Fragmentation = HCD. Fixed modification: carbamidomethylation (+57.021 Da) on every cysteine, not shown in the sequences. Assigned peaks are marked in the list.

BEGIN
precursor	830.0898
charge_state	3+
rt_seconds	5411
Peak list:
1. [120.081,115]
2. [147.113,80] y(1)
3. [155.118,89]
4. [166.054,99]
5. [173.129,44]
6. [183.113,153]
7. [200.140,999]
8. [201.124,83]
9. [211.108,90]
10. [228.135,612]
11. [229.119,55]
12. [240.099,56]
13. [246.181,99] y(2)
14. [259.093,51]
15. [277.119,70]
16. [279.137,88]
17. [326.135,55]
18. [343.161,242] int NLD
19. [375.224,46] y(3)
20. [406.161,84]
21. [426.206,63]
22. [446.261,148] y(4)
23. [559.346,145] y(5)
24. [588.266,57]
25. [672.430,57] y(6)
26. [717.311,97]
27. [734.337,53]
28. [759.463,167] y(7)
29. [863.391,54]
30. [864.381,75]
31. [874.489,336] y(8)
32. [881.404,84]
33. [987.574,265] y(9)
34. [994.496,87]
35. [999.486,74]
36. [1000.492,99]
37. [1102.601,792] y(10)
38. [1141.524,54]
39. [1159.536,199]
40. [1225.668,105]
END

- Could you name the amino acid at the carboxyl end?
  Lysine, written K.

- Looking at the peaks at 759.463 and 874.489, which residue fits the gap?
  Observed difference: 115.026. Matching residue: aspartate (D). Residue mass: 115.027.

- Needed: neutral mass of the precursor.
  From (m/z − 1.00728) × 3 we get 2487.248 Da.

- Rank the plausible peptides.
  1) NVVLSM(+15.99)DNNRNLDLDSIIAEVK [0.90]